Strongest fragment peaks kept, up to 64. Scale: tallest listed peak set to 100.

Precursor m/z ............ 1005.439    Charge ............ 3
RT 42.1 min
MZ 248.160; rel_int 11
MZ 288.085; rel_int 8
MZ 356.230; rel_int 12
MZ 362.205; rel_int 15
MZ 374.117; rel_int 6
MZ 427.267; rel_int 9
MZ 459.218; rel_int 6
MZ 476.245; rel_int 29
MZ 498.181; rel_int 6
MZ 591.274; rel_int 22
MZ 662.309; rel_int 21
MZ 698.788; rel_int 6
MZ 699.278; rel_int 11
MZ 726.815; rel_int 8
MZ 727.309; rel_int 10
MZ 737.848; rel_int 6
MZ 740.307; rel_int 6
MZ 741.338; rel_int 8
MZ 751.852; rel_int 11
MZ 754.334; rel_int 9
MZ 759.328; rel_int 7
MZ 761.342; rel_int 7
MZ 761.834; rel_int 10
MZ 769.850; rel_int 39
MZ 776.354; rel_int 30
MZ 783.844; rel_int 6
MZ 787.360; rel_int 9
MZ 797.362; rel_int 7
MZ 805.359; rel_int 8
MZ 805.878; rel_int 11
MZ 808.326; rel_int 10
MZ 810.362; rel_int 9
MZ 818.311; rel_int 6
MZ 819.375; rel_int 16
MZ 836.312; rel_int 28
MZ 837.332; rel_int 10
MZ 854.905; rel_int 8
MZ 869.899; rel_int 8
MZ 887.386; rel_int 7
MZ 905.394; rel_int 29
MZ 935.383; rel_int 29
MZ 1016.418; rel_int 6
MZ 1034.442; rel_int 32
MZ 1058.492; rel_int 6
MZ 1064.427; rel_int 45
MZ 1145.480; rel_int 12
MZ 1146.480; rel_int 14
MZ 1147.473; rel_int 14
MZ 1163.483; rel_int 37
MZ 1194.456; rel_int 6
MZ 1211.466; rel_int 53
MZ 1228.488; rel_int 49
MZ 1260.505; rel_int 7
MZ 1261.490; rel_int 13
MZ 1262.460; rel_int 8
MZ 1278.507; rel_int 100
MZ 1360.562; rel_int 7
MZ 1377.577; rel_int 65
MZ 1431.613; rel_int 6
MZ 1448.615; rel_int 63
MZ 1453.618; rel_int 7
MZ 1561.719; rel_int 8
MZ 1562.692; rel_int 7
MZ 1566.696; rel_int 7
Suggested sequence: [Gln->pyro-Glu]-QVDGDNSHVEM[Oxidation]K[GG]LAVDEEENADNNTK, probability 0.99
PTMs: cyclisation to pyroglutamate on the N-terminus, oxidation on M11 and a diglycine remnant of ubiquitin on K12
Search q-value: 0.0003
Measured neutral mass: 3013.295 Da
Assignments: 248.160 = y2, 288.085 = internal-DGD, 356.230 = internal-K[GG]L, 362.205 = y3, 374.117 = internal-DEE, 427.267 = internal-K[GG]LA, 459.218 = y4-NH3, 476.245 = y4, 498.181 = b5, 591.274 = y5, 662.309 = y6, 727.309 = b12 2+, 759.328 = y7-NH3, 776.354 = y7, 783.844 = b13 2+, 808.326 = a8, 810.362 = b14-H2O 2+, 818.311 = b8-H2O, 819.375 = b14 2+, 836.312 = b8, 887.386 = y8-H2O, 905.394 = y8, 935.383 = b9, 1016.418 = y9-H2O, 1034.442 = y9, 1064.427 = b10, 1145.480 = y10-H2O, 1146.480 = y10-H2O isotope, 1147.473 = b11-CH4SO, 1163.483 = y10, 1194.456 = b11-NH3, 1211.466 = b11, 1260.505 = y11-H2O, 1261.490 = y11-NH3, 1278.507 = y11, 1360.562 = y12-NH3, 1377.577 = y12, 1431.613 = y13-NH3, 1448.615 = y13, 1453.618 = b12, 1561.719 = y14, 1566.696 = b13

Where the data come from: Source species: Homo sapiens. SILAC HAP1 lysates (RIPA, 500 mM NaCl, sonication) pooled 1:1:1, acetone precipitated, trypsin digested; diGly antibody or TiO2 enrichment, SCX fractionation, StageTips; nanoLC C18 55 cm, DDA top15 HCD on Orbitrap. The sample: strain: HAP1; material: cells; dose: 5 µM; time: 4 hours; extract: diGly (ubiquitin remnant) peptide enrichment. The proteins were cleaved with trypsin. These are HCD spectra acquired on Q Exactive Plus.